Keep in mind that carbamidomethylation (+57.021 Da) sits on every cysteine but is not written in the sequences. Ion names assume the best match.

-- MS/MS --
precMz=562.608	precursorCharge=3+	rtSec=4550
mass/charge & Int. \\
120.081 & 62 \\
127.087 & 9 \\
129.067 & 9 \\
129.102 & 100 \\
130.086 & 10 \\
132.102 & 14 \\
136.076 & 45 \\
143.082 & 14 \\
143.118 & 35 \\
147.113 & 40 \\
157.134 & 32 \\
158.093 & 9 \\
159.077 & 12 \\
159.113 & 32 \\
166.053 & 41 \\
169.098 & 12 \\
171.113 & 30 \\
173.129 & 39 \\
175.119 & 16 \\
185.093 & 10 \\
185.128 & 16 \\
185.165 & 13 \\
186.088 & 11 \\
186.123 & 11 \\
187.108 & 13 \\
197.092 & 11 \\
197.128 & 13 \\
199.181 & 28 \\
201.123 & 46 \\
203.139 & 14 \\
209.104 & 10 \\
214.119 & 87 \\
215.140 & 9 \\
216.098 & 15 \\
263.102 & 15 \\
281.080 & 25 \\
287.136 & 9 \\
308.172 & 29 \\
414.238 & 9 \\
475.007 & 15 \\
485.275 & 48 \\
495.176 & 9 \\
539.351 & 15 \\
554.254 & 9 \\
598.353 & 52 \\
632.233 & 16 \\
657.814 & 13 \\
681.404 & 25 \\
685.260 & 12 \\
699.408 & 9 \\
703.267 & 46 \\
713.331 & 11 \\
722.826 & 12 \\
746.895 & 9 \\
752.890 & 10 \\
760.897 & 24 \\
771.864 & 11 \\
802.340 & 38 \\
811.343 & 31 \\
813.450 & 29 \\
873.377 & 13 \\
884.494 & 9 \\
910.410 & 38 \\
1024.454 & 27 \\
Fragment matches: 166.05: y1, 281.08: y2, 287.14: internal TNA, 308.17: internal VAH, 414.24: b4, 485.28: b5, 495.18: y4, 598.35: b6, 632.23: y5, 681.40: b7-18, 685.26: y6-18, 699.41: b7, 703.27: y6, 760.90: b15^2+, 802.34: y7, 813.45: b8, 873.38: y8, 884.49: b9
Candidate sequences:
  KVADALTNAVAHVDDM[+15.9949] 0.90
Formula: C70H116N20O26S | Explained intensity: 30% | Precursor neutral mass: 1684.802 Da | Residues whose order the peaks leave open: K1-D4, V13-D14

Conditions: organism=Homo sapiens. Recorded for this sample: material: cord blood-derived erythroid cells; fraction: SCX fraction 2; method: Q Exactive, label-free. The fragments were produced by HCD.